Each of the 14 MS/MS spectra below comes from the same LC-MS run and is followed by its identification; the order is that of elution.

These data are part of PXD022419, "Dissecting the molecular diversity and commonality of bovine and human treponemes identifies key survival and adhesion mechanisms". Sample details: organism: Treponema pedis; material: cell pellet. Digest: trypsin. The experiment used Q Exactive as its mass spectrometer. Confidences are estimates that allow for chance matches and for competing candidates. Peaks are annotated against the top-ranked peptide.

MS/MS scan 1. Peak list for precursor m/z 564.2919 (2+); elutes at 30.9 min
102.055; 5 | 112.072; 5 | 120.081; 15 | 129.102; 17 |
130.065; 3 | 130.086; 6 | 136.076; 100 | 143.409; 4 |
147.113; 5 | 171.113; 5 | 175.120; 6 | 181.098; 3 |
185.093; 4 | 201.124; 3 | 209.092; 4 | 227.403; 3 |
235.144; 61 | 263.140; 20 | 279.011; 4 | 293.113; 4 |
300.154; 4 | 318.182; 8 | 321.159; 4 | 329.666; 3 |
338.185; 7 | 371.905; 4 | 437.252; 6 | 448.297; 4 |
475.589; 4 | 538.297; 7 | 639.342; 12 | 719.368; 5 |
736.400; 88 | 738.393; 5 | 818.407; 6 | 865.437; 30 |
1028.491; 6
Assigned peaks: 102.055 (Imm-E); 136.076 (Imm-Y); 175.120 (y1); 201.124 (internal-TV); 235.144 (a2); 263.140 (b2); 293.113 (internal-YE); 300.154 (internal-PTT); 321.159 (y2-NH3); 338.185 (y2); 437.252 (y3); 538.297 (y4); 639.342 (y5); 719.368 (y6-NH3); 736.400 (y6); 865.437 (y7); 1028.491 (y8)
First choice: VYEPTTVYR [99%]

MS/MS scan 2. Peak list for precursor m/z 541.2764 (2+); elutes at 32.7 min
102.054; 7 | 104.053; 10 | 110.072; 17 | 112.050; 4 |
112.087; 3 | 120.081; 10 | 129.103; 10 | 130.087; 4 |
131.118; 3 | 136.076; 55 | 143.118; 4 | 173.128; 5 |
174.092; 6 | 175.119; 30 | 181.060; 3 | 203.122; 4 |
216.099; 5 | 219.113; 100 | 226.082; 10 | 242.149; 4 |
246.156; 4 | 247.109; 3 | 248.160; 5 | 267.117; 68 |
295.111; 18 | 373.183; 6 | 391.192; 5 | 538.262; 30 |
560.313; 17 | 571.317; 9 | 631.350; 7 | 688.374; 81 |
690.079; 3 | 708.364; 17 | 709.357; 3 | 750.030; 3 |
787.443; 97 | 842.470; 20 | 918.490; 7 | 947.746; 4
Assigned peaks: 104.053 (Imm-M); 112.087 (Imm-R-NH3); 136.076 (Imm-Y); 175.119 (y1); 216.099 (internal-NT); 242.149 (internal-AGI); 267.117 (a2); 295.111 (b2); 373.183 (y3-NH3); 560.313 (y5); 631.350 (y6); 688.374 (y7); 787.443 (y8); 918.490 (y9)
First choice: YMVGAGINTR [99%]

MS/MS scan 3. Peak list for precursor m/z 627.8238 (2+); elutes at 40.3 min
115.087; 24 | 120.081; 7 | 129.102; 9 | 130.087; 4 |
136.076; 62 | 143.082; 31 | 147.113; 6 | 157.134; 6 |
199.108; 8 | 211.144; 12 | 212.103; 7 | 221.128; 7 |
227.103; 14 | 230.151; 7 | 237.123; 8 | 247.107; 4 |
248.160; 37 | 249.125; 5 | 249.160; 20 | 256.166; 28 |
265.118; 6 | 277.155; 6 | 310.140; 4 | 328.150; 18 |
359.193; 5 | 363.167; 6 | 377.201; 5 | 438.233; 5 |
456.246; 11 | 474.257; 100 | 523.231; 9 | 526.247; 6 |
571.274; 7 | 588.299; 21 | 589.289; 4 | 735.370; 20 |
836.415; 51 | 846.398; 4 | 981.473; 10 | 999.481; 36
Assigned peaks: 115.087 (a2); 120.081 (Imm-F); 129.102 (y1-H2O); 130.087 (y1-NH3); 136.076 (Imm-Y); 143.082 (b2); 147.113 (y1); 199.108 (internal-PE-CO); 212.103 (internal-NP); 221.128 (internal-TF-CO); 227.103 (internal-PE); 230.151 (y2-H2O); 237.123 (internal-YT-CO); 247.107 (internal-YT-H2O); 248.160 (y2); 249.125 (internal-TF); 249.160 (internal-LY-CO); 256.166 (b3); 265.118 (internal-YT); 277.155 (internal-LY); 310.140 (internal-PET-H2O); 328.150 (internal-PET); 359.193 (y3-H2O); 363.167 (internal-TFN); 377.201 (y3); 456.246 (y4-H2O); 474.257 (y4); 571.274 (y5-NH3); 588.299 (y5); 735.370 (y6); 836.415 (y7); 981.473 (y8-H2O); 999.481 (y8)
First choice: AALYTFNPETK [99%]

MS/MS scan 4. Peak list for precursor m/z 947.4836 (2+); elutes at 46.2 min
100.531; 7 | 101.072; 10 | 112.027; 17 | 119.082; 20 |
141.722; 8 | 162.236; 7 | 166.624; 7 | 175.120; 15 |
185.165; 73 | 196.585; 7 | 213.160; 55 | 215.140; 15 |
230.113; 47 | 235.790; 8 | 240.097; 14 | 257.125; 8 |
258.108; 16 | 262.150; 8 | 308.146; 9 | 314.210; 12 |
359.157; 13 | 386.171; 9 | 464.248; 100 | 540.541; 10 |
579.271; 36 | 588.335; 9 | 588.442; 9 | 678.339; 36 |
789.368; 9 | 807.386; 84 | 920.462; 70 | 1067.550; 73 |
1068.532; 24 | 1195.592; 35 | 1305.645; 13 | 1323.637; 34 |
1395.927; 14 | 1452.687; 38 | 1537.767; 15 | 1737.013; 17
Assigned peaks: 101.072 (Imm-Q); 175.120 (y1); 185.165 (a2); 213.160 (b2); 215.140 (internal-LT); 230.113 (internal-TQ); 240.097 (internal-QE-H2O); 257.125 (internal-QQ); 258.108 (internal-QE); 262.150 (y2); 314.210 (b3); 359.157 (internal-TQE); 464.248 (y4); 579.271 (y5); 678.339 (y6); 789.368 (y7-H2O); 807.386 (y7); 920.462 (y8); 1067.550 (y9); 1195.592 (y10); 1305.645 (y11-H2O); 1323.637 (y11); 1452.687 (y12)
First choice: VLTQEQQFIEVDTTSR [99%]

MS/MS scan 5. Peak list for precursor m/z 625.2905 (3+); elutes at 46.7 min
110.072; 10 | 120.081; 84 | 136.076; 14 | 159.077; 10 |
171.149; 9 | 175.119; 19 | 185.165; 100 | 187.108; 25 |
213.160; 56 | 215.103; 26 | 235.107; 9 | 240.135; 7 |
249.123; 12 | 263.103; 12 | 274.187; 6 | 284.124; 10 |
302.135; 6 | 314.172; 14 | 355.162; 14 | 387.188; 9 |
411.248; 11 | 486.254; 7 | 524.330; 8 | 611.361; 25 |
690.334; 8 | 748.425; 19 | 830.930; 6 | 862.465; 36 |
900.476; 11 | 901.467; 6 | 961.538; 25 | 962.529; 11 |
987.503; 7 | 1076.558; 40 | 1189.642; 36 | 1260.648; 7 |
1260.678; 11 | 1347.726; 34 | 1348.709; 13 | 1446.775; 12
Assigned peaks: 110.072 (Imm-H); 120.081 (Imm-F); 136.076 (Imm-Y); 175.119 (y1); 235.107 (a2); 263.103 (b2); 690.334 (y5); 900.476 (y7); 987.503 (y8)
First choice: FDFYDAQSPIYTHNR [90%]
Likely also present: IVVDVSALDVNHSLHVR [z=3] - 213.160 (b2); 274.187 (y2); 411.248 (y3); 524.330 (y4); 611.361 (y5); 748.425 (y6); 862.465 (y7); 961.538 (y8); 1076.558 (y9); 1189.642 (y10); 1260.678 (y11); 1446.775 (y13)

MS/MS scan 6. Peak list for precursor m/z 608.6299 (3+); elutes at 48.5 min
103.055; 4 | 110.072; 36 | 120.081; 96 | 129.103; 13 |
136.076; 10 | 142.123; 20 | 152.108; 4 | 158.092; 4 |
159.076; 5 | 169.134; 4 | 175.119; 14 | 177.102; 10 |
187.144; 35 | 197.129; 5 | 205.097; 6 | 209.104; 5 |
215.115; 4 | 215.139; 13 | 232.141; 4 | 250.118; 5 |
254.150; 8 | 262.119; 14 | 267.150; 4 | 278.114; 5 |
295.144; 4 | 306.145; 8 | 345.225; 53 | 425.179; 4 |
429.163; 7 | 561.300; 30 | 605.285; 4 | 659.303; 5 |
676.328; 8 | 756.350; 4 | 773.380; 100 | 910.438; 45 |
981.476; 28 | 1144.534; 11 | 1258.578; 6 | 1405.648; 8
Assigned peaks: 110.072 (Imm-H); 120.081 (Imm-F); 136.076 (Imm-Y); 158.092 (y1-NH3); 159.076 (internal-TG); 175.119 (y1); 177.102 (internal-GF-CO); 187.144 (a2); 197.129 (b2-H2O); 205.097 (internal-GF); 209.104 (internal-AH); 215.115 (y2-NH3); 215.139 (b2); 232.141 (y2); 250.118 (internal-NY-CO); 254.150 (b3-H2O); 262.119 (internal-FN); 267.150 (internal-FF-CO); 278.114 (internal-NY); 295.144 (internal-FF); 306.145 (internal-TGF); 345.225 (y3); 425.179 (internal-FNY); 429.163 (internal-PDTD); 561.300 (y5); 659.303 (y6-NH3); 676.328 (y6); 756.350 (y7-NH3); 773.380 (y7); 910.438 (y8); 981.476 (y9); 1144.534 (y10); 1258.578 (y11); 1405.648 (y12)
First choice: ITGFFNYAHPDTDIGR [99%]

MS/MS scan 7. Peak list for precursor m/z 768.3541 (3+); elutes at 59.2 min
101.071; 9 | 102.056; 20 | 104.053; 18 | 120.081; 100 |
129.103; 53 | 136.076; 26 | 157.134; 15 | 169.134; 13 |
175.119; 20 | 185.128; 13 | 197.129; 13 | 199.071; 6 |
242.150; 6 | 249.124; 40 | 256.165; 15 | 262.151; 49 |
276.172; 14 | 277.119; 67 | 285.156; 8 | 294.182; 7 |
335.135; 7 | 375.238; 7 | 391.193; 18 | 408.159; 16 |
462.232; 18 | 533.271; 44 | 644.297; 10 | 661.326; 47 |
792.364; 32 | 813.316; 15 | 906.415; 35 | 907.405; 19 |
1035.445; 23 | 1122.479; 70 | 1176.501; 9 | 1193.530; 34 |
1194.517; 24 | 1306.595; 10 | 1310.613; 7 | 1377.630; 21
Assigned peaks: 101.071 (Imm-Q); 102.056 (Imm-E); 104.053 (Imm-M); 120.081 (Imm-F); 136.076 (Imm-Y); 157.134 (internal-IA-CO); 175.119 (y1); 185.128 (internal-IA); 242.150 (internal-GIA); 249.124 (a2); 256.165 (internal-AIA); 262.151 (y2); 277.119 (b2); 285.156 (internal-NGI); 335.135 (internal-YNG); 391.193 (y3); 408.159 (b3); 462.232 (y4); 533.271 (y5); 644.297 (y6-NH3); 661.326 (y6); 792.364 (y7); 813.316 (b7); 906.415 (y8); 1035.445 (y9); 1122.479 (y10); 1176.501 (y11-NH3); 1193.530 (y11); 1306.595 (y12); 1377.630 (y13)
First choice: FEMAYNGIAIASENMQAAESR [99%]

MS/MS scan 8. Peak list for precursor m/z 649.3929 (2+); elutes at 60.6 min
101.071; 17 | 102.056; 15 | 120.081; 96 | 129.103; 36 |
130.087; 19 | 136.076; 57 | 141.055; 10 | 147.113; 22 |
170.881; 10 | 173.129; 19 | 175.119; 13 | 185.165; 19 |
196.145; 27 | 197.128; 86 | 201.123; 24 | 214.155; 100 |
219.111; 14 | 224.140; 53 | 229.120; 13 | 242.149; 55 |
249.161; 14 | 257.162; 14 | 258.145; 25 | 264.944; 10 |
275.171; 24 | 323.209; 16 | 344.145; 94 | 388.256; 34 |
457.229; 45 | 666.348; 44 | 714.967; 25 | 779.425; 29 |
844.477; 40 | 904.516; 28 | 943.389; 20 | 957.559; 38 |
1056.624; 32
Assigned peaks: 101.071 (a1); 129.103 (y1-H2O); 130.087 (y1-NH3); 147.113 (y1); 201.123 (internal-ID-CO); 214.155 (a2); 224.140 (b2-H2O); 229.120 (internal-ID); 242.149 (b2); 257.162 (y2-H2O); 258.145 (y2-NH3); 275.171 (y2); 323.209 (b3-H2O); 344.145 (internal-IDD); 388.256 (y3); 457.229 (internal-IDDL); 666.348 (b6-H2O); 779.425 (b7-H2O); 844.477 (y7); 957.559 (y8); 1056.624 (y9)
First choice: QLVIDDLLLQK [99%]

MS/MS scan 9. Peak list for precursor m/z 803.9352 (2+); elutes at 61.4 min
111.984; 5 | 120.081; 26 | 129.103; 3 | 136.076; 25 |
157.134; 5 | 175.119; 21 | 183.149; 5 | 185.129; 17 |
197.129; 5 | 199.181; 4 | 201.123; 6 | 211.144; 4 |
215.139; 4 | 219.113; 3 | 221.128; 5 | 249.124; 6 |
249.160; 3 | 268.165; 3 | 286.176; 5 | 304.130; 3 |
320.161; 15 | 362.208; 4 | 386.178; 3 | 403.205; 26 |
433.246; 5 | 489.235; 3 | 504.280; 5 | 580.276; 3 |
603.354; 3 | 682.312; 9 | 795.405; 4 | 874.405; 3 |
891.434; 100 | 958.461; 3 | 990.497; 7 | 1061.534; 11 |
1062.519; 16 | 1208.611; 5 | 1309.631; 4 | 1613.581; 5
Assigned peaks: 120.081 (Imm-F); 136.076 (Imm-Y); 157.134 (a2); 175.119 (y1); 183.149 (internal-PI-CO); 185.129 (b2); 197.129 (internal-VP); 211.144 (internal-PI); 215.139 (internal-IT); 219.113 (internal-FA); 221.128 (internal-TF-CO); 249.124 (internal-TF); 268.165 (internal-AVP); 286.176 (internal-AIT); 320.161 (internal-TFA); 362.208 (internal-ITF); 386.178 (y3-NH3); 403.205 (y3); 433.246 (internal-AITF); 489.235 (internal-PIYD); 874.405 (y7-NH3); 891.434 (y7); 990.497 (y8); 1061.534 (y9); 1208.611 (y10); 1309.631 (y11)
First choice: LAITFAVPIYDNNR [99%]

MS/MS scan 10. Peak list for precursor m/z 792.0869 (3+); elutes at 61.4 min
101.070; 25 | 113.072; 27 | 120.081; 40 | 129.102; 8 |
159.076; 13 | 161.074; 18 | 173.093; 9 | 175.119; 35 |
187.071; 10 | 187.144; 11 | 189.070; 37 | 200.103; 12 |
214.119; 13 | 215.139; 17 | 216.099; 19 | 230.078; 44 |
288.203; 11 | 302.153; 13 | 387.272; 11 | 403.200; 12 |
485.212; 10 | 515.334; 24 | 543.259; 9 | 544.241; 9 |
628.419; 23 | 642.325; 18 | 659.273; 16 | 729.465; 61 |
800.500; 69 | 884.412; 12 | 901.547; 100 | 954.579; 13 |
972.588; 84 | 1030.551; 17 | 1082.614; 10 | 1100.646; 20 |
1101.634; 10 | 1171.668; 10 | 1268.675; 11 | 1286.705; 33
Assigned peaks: 101.070 (Imm-Q); 159.076 (internal-TG); 161.074 (a2); 173.093 (internal-AT); 175.119 (y1); 187.071 (internal-DA); 187.144 (internal-LT-CO); 189.070 (b2); 200.103 (internal-AQ); 214.119 (internal-NV); 215.139 (internal-LT); 216.099 (internal-SQ); 288.203 (y2); 302.153 (b3); 387.272 (y3); 403.200 (b4); 515.334 (y4); 543.259 (b6-H2O); 628.419 (y5); 642.325 (b7-H2O); 729.465 (y6); 800.500 (y7); 901.547 (y8); 954.579 (y9-H2O); 972.588 (y9); 1100.646 (y10); 1171.668 (y11); 1286.705 (y12)
First choice: GMLTGTVSQNVDAQATATLQVLR [99%]

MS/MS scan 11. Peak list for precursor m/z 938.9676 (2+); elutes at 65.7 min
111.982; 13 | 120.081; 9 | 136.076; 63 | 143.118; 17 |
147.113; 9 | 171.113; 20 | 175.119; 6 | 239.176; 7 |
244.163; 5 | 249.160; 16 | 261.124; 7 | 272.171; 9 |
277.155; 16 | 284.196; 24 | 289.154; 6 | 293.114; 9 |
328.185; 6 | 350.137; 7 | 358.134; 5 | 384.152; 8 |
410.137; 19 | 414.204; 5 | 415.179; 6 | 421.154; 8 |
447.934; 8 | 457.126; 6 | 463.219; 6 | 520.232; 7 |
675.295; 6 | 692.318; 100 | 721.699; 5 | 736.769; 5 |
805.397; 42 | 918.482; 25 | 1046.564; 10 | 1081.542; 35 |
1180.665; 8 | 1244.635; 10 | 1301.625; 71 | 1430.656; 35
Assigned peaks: 136.076 (Imm-Y); 143.118 (a2); 171.113 (b2); 175.119 (y1); 249.160 (internal-LY-CO); 261.124 (internal-PY); 272.171 (y2); 277.155 (internal-LY); 284.196 (b3); 293.114 (internal-YE); 350.137 (internal-YEG); 384.152 (internal-GYY); 415.179 (y3-NH3); 421.154 (internal-PYC[Carbamidomethyl]); 463.219 (internal-LYEG); 675.295 (y5-NH3); 692.318 (y5); 805.397 (y6); 918.482 (y7); 1081.542 (y8); 1244.635 (y9); 1301.625 (y10); 1430.656 (y11)
First choice: GLLYEGYYILPYC[Carbamidomethyl]PR [99%]

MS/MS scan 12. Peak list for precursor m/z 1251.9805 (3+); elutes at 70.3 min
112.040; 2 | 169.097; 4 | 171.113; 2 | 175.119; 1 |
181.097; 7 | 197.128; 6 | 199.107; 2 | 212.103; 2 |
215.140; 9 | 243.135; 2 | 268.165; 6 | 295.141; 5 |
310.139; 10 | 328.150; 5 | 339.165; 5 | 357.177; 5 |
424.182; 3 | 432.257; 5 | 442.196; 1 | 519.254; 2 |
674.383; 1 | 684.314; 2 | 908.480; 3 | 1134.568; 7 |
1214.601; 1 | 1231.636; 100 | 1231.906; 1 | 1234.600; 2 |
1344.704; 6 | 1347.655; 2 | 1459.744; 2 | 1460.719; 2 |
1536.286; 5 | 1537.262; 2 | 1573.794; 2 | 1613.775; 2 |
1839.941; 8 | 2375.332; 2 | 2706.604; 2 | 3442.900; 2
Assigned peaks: 169.097 (internal-PA); 171.113 (internal-AV); 175.119 (y1); 181.097 (internal-PT-H2O); 199.107 (internal-PT); 212.103 (internal-NP); 215.140 (a2); 243.135 (b2); 268.165 (internal-PAV); 310.139 (internal-PTE-H2O); 328.150 (internal-PTE); 339.165 (b3-H2O); 357.177 (b3); 432.257 (y4); 442.196 (internal-NPTE); 674.383 (y6); 684.314 (b6); 908.480 (y8); 1134.568 (y10); 1214.601 (y11-NH3); 1231.636 (y11); 1344.704 (y12)
First choice: EINPTEPAVITVGQFHSGSAFNIIPPEAYLEGTVR [90%]

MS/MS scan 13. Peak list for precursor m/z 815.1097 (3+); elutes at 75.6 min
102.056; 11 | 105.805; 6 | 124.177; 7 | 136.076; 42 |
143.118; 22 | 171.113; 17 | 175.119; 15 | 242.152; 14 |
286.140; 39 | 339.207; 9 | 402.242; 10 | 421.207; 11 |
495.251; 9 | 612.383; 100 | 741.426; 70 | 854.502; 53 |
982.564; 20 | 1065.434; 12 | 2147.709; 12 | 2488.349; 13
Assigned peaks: 102.056 (Imm-E); 136.076 (Imm-Y); 143.118 (a2); 171.113 (b2); 175.119 (y1); 242.152 (internal-LQ); 286.140 (b3); 402.242 (y3); 421.207 (internal-YISG); 612.383 (y5); 741.426 (y6); 854.502 (y7); 982.564 (y8)
First choice: GLDYISGTVIAEELQLEPIQVR [90%]

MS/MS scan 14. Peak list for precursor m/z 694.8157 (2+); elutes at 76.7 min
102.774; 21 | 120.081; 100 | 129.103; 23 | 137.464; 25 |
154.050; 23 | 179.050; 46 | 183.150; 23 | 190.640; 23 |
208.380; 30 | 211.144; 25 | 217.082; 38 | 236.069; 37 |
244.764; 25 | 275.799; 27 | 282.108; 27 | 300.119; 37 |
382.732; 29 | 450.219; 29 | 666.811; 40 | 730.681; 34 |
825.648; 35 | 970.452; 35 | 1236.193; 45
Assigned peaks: 120.081 (Imm-F); 179.050 (y1); 217.082 (b2); 236.069 (y2); 300.119 (b3-H2O)
First choice: SETFLPIAM[Oxidation]FGC[Carbamidomethyl] [90%]